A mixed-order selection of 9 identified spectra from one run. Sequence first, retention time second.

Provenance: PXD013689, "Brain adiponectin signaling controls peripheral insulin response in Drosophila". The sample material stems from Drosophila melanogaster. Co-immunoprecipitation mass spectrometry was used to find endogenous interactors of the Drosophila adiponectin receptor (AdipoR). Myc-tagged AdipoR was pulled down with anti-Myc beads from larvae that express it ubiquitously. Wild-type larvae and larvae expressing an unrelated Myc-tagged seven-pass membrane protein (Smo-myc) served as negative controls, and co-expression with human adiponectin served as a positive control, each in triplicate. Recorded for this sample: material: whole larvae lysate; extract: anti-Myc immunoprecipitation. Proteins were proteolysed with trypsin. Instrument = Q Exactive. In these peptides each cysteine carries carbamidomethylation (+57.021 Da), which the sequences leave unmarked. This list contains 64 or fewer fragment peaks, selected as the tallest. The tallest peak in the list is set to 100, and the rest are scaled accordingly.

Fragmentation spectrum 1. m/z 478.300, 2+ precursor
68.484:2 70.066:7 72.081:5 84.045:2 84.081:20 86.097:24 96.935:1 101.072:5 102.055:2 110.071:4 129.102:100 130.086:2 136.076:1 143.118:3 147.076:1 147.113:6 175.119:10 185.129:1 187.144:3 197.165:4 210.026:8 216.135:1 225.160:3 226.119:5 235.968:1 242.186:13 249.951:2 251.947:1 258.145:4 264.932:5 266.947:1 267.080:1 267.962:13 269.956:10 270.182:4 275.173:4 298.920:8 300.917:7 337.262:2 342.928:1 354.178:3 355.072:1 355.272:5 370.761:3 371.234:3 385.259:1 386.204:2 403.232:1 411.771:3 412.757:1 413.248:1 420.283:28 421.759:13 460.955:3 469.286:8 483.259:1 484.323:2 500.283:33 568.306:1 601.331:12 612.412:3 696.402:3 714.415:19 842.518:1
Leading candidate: LKLTPQQK
Match confidence: almost certain, 99%
Other possibilities: none found
Peak annotations: 129.102 -> y1-H2O, 500.283 -> y4, 86.097 -> imm. L/I, 84.081 -> imm. K-NH3, 714.415 -> y6, 242.186 -> b2, 421.759 -> y7++, 601.331 -> y5, 70.066 -> imm. P, 147.113 -> y1, 355.272 -> b3, 101.072 -> imm. Q, 258.145 -> y2-NH3, 275.173 -> y2, 696.402 -> y6-H2O, 354.178 -> int PQQ, 225.160 -> b2-NH3, 84.045 -> imm. Q-NH3, 386.204 -> y3-NH3, 337.262 -> b3-H2O, 130.086 -> y1-NH3, 412.757 -> y7-H2O++, 413.248 -> y7-NH3++, 483.259 -> y4-NH3, 842.518 -> y7, 403.232 -> y3
Recorded at 37.5 min

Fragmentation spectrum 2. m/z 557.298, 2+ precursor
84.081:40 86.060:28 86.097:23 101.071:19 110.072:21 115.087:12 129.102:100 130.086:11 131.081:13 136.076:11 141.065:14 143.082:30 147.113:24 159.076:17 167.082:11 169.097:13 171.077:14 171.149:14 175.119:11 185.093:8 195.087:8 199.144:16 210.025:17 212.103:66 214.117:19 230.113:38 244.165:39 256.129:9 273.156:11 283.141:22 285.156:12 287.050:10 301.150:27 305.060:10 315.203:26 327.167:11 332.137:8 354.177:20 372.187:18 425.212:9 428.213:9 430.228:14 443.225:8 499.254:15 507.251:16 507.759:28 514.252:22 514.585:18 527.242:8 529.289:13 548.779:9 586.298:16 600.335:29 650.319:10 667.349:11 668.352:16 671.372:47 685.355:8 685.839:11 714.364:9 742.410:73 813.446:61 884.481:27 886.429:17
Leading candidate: ASAAAAAAVDAPK
Match confidence: almost certain, 99%
Other possibilities: none found
Peak annotations: 129.102 -> y1-H2O, 742.410 -> y8, 212.103 -> b3-H2O, 813.446 -> y9, 671.372 -> y7, 84.081 -> imm. K-NH3, 244.165 -> y2, 230.113 -> b3, 143.082 -> int AA, 600.335 -> y6, 884.481 -> y10, 301.150 -> b4, 315.203 -> y3, 147.113 -> y1, 283.141 -> b4-H2O, 354.177 -> b5-H2O, 214.117 -> int AAA, 372.187 -> b5, 159.076 -> b2, 430.228 -> y4, 141.065 -> b2-H2O, 131.081 -> a2, 169.097 -> int AP, 115.087 -> int AA-CO, 285.156 -> int AAAA, 273.156 -> a4, 130.086 -> y1-NH3, 548.779 -> prec-NH3++, 425.212 -> b6-H2O, 443.225 -> b6
Recorded at 47.0 min

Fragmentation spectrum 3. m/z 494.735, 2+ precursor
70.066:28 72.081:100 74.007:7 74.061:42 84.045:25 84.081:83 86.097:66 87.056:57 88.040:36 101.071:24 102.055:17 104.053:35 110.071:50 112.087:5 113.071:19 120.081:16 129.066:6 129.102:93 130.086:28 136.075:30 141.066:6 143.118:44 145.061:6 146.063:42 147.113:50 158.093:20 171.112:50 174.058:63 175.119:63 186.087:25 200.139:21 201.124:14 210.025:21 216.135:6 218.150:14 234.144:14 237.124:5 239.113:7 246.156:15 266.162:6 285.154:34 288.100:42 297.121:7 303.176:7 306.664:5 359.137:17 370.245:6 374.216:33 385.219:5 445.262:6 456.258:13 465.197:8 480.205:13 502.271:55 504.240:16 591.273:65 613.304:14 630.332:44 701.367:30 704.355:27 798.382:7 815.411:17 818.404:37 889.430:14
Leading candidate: [Acetyl]-MNAQQAQR
Match confidence: almost certain, 99%
Other possibilities: none found
Peak annotations: 175.119 -> y1, 174.058 -> b1, 87.056 -> imm. N, 502.271 -> y4, 630.332 -> y5, 146.063 -> a1, 288.100 -> b2, 104.053 -> imm. M, 374.216 -> y3, 701.367 -> y6, 84.045 -> imm. Q-NH3, 101.071 -> imm. Q, 158.093 -> y1-NH3, 815.411 -> y7, 359.137 -> b3, 613.304 -> y5-NH3, 303.176 -> y2, 798.382 -> y7-NH3, 112.087 -> imm. R-NH3
Probable second peptide in the scan: VANLSEEAR/2 at m/z 494.76, with 171.112 -> b2, 246.156 -> y2, 285.154 -> b3, 504.240 -> y4, 591.273 -> y5, 704.355 -> y6, 818.404 -> y7, 889.430 -> y8
Recorded at 41.8 min

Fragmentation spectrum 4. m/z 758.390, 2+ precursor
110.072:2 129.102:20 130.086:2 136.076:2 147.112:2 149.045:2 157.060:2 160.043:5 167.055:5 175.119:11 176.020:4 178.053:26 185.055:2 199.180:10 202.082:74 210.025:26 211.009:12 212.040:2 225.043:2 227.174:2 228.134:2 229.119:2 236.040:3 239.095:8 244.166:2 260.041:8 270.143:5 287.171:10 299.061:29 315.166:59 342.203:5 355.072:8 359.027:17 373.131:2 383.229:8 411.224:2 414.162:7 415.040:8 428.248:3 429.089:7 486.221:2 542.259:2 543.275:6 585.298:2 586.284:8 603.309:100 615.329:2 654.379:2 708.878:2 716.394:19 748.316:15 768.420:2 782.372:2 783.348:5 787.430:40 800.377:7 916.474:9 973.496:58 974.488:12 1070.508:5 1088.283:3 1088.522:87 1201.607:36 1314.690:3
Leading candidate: SNLLDGEAIPTTER
Match confidence: highly likely, 90%
Other possibilities: none found
Peak annotations: 603.309 -> y5, 1088.522 -> y10, 202.082 -> b2, 315.166 -> b3, 973.496 -> y9, 787.430 -> y7, 1201.607 -> y11, 716.394 -> y6, 175.119 -> y1, 199.180 -> int LL-CO, 287.171 -> a3, 916.474 -> y8, 383.229 -> int AIPT, 586.284 -> y5-NH3, 800.377 -> b8, 543.275 -> b5, 783.348 -> b8-NH3, 342.203 -> int LLD, 1070.508 -> y10-H2O, 1314.690 -> y12, 428.248 -> b4, 585.298 -> y5-H2O, 227.174 -> int LL, 229.119 -> int LD, 782.372 -> b8-H2O, 228.134 -> int NL, 185.055 -> b2-NH3, 411.224 -> b4-NH3
Recorded at 97.5 min

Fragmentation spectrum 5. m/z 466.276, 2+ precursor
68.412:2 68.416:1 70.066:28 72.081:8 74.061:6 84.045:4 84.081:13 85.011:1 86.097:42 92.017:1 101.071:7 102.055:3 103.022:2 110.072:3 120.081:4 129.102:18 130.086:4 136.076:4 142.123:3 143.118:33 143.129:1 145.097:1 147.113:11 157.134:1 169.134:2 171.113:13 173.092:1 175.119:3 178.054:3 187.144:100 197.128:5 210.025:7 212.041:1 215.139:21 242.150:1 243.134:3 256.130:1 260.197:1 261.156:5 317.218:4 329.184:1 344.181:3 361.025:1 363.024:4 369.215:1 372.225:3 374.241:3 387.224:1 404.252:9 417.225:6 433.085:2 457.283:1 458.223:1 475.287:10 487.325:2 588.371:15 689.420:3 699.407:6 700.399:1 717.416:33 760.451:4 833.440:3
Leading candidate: TIEIASGLK
Match confidence: almost certain, 99%
Other possibilities: none found
Peak annotations: 187.144 -> a2, 86.097 -> imm. L/I, 717.416 -> y7, 143.118 -> int GL-CO, 215.139 -> b2, 129.102 -> y1-H2O, 588.371 -> y6, 171.113 -> int GL, 84.081 -> imm. K-NH3, 147.113 -> y1, 475.287 -> y5, 404.252 -> y4, 74.061 -> a1, 699.407 -> y7-H2O, 197.128 -> b2-H2O, 130.086 -> y1-NH3, 317.218 -> y3, 84.045 -> imm. E-H2O, 344.181 -> b3, 102.055 -> imm. E, 243.134 -> int IE, 260.197 -> y2, 387.224 -> y4-NH3, 329.184 -> int IASG
Recorded at 76.7 min

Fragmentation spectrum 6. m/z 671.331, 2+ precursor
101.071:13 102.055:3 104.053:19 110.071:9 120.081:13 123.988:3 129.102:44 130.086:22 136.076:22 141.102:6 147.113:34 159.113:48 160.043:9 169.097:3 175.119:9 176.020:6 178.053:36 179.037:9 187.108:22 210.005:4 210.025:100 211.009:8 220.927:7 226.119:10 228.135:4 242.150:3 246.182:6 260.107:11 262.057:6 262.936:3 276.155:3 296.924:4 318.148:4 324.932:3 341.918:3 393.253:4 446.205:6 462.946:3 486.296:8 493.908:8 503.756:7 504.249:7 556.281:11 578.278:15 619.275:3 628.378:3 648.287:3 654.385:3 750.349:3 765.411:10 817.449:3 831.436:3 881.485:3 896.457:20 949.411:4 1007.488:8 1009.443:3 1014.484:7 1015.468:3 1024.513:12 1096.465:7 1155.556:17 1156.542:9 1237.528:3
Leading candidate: SVMQMKEDFVK
Match confidence: almost certain, 99%
Other possibilities: none found
Peak annotations: 159.113 -> a2, 129.102 -> y1-H2O, 147.113 -> y1, 130.086 -> y1-NH3, 187.108 -> b2, 896.457 -> y7, 104.053 -> imm. M, 1155.556 -> y9, 578.278 -> y9++, 101.071 -> imm. Q, 120.081 -> imm. F, 1024.513 -> y8, 260.107 -> int MQ, 765.411 -> y6, 1007.488 -> y8-NH3, 1096.465 -> b9, 503.756 -> y8-H2O++, 504.249 -> y8-NH3++, 246.182 -> y2, 446.205 -> b4, 393.253 -> y3, 949.411 -> b8, 318.148 -> b3, 169.097 -> b2-H2O, 102.055 -> imm. E
Recorded at 86.6 min

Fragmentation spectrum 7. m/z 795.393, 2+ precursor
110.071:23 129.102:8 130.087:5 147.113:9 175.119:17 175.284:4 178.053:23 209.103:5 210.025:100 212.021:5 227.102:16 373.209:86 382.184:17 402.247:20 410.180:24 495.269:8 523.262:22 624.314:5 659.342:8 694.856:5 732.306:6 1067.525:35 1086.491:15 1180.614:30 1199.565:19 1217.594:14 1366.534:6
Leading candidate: SNAHLTYSETLPEK
Match confidence: almost certain, 99%
Other possibilities: none found
Peak annotations: 373.209 -> y3, 1067.525 -> y9, 1180.614 -> y10, 410.180 -> b4, 110.071 -> imm. H, 523.262 -> b5, 1199.565 -> b11-H2O, 382.184 -> a4, 227.102 -> int PE, 1086.491 -> b10-H2O, 1217.594 -> b11, 147.113 -> y1, 129.102 -> y1-H2O, 659.342 -> y11++, 495.269 -> a5, 694.856 -> y12++, 209.103 -> int AH, 624.314 -> b6, 130.087 -> y1-NH3
Recorded at 69.8 min

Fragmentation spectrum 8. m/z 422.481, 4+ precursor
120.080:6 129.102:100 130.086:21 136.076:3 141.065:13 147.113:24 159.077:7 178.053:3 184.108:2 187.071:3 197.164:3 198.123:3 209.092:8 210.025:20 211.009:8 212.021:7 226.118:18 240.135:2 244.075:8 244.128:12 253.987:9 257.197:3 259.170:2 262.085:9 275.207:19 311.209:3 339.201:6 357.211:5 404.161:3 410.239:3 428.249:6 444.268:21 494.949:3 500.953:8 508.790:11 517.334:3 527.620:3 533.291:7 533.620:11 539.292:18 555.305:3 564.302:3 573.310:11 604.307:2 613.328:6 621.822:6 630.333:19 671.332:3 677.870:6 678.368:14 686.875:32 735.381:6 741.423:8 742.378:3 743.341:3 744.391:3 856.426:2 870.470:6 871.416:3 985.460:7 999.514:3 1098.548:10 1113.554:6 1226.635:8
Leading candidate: ADKLNEEVRDLEKK
Match confidence: almost certain, 99%
Other possibilities: none found
Peak annotations: 129.102 -> y1-H2O, 686.875 -> y11++, 147.113 -> y1, 444.268 -> y7++, 130.086 -> y1-NH3, 275.207 -> y2, 630.333 -> y10++, 539.292 -> y13+++, 244.128 -> int DK, 508.790 -> y8++, 573.310 -> y9++, 500.953 -> y12+++, 159.077 -> a2, 428.249 -> b4, 677.870 -> y11-H2O++, 621.822 -> y10-NH3++, 357.211 -> int DKL, 187.071 -> b2, 257.197 -> y2-H2O, 564.302 -> y9-H2O++, 517.334 -> y4, 671.332 -> b6, 410.239 -> b4-H2O, 259.170 -> y4++
Recorded at 109.8 min

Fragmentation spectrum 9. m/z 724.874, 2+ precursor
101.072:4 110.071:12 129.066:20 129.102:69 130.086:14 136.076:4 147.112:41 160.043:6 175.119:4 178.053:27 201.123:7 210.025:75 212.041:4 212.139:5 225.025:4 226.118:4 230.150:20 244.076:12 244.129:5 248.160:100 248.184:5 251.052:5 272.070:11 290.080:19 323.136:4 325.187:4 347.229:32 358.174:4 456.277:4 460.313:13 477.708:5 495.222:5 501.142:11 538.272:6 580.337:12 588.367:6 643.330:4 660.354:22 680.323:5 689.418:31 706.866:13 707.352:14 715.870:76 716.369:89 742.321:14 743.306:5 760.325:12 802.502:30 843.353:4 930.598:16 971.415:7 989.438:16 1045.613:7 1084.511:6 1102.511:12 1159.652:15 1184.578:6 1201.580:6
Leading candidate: ECNDKLTQLVTK
Match confidence: almost certain, 99%
Other possibilities: none found
Peak annotations: 248.160 -> y2, 716.369 -> prec-NH3++, 715.870 -> prec-H2O++, 129.102 -> y1-H2O, 147.112 -> y1, 347.229 -> y3, 689.418 -> y6, 802.502 -> y7, 660.354 -> y11++, 230.150 -> y2-H2O, 290.080 -> b2, 930.598 -> y8, 989.438 -> b8, 1159.652 -> y10, 130.086 -> y1-NH3, 742.321 -> b6-H2O, 460.313 -> y4, 1102.511 -> b9, 580.337 -> y10++, 760.325 -> b6, 272.070 -> b2-H2O, 501.142 -> b4-H2O, 971.415 -> b8-H2O, 1045.613 -> y9, 201.123 -> int VT, 1084.511 -> b9-H2O, 588.367 -> y5, 1184.578 -> b10-NH3, 1201.580 -> b10, 244.129 -> int DK, 495.222 -> b8++, 743.306 -> b6-NH3, 843.353 -> b7-H2O, 456.277 -> int LTQL, 101.072 -> imm. Q, 358.174 -> int NDK
Recorded at 73.5 min